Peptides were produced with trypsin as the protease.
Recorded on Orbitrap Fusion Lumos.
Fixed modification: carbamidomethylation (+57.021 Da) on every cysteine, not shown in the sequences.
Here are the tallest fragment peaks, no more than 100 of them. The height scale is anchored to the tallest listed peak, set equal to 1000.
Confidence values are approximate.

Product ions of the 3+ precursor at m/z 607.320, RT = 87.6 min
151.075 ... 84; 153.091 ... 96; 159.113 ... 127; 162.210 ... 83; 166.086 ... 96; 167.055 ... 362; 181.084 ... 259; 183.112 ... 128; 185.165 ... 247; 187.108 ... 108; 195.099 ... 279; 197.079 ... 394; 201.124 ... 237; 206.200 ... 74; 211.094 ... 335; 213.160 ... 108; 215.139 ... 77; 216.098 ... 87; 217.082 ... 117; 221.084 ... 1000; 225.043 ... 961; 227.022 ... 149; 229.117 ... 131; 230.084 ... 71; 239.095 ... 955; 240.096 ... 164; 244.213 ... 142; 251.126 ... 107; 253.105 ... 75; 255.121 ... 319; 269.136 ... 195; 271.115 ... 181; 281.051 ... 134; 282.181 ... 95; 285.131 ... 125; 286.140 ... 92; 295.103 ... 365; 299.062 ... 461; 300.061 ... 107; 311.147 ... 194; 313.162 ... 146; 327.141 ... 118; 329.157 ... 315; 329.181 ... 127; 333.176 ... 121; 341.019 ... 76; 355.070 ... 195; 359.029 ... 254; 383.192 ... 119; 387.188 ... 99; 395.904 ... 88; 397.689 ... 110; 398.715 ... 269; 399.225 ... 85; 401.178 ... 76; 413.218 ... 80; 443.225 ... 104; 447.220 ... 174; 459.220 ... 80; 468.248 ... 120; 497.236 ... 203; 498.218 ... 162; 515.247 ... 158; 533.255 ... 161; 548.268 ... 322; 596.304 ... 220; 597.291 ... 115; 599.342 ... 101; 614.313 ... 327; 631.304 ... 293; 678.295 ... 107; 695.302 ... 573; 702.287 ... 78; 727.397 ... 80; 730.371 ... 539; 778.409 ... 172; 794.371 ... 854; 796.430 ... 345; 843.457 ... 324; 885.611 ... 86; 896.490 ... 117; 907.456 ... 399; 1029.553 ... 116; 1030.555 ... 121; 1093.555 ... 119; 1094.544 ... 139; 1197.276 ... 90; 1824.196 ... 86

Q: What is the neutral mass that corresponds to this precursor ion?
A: Mass (neutral) 1818.938 Da, computed as (m/z − 1.00728) × 3.

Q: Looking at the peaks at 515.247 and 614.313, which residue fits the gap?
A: Subtraction gives 99.066, which matches the residue mass of valine (V) (99.068).

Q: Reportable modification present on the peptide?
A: Yes, list oxidation on M12.

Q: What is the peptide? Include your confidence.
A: QSLADVLSVLVM[+15.9949]TNGEK
Confidence: very strong
Alternative assignments: -

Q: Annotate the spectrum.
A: 216.098 [b2]; 286.140 [internal-ADV]; 329.181 [b3]; 333.176 [y3]; 383.192 [b4-NH3]; 387.188 [internal-SLAD]; 397.689 [y7^2+]; 399.225 [internal-LADV]; 447.220 [y4]; 497.236 [b5-H2O]; 498.218 [b5-NH3]; 515.247 [b5]; 548.268 [y5]; 596.304 [b6-H2O]; 597.291 [b6-NH3]; 614.313 [b6]; 631.304 [y6-CH4SO]; 695.302 [y6]; 727.397 [b7]; 730.371 [y7-CH4SO]; 794.371 [y7]; 843.457 [y8-CH4SO]; 907.456 [y8]; 1029.553 [y10-CH4SO]; 1030.555 [y10-CH4SO isotope]; 1093.555 [y10]

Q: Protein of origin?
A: 19S cap proteasome S2 subunit (EHI_198010, C4MB71), residues 87 to 103.

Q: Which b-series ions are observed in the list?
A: b2, b3, b5, b6 and b7.

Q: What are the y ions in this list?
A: y3, y4, y5, y6, y7, y8 and y10.